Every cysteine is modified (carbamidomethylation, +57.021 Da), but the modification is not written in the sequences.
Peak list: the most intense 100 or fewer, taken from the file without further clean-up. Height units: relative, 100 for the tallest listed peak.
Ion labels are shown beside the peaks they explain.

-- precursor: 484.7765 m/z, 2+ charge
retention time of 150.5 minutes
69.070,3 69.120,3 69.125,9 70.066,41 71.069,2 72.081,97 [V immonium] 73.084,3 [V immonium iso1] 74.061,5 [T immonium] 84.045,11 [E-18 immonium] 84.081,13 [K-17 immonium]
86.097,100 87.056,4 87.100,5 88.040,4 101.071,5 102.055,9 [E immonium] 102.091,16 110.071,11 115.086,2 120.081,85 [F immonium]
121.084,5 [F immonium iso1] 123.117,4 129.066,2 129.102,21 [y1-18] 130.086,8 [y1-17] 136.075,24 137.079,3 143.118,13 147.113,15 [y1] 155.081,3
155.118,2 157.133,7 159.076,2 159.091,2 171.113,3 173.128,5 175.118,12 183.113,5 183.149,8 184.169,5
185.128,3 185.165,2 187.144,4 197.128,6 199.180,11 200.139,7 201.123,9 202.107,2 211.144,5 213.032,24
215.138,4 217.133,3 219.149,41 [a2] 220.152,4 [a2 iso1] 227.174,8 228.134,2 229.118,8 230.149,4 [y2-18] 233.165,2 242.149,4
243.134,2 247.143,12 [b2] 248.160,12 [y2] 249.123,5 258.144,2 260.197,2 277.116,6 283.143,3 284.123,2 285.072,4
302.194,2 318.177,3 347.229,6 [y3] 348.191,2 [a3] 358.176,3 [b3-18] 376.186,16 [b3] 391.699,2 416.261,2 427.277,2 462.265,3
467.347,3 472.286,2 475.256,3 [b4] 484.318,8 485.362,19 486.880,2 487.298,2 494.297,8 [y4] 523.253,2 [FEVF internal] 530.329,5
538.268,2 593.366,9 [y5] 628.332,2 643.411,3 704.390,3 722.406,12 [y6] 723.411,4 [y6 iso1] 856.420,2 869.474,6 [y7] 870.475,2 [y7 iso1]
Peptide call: VFEVFVTK, probability 99%
Modifications: none
Calculated mass: 967.5379 Da
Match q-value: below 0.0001
Neutral mass: 967.538 Da

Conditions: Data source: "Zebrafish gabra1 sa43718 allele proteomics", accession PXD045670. organism=Danio rerio. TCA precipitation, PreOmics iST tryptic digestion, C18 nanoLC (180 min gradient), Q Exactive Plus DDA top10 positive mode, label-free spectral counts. Conditions of this sample: material: whole brain homogenate. The proteins underwent trypsin digestion.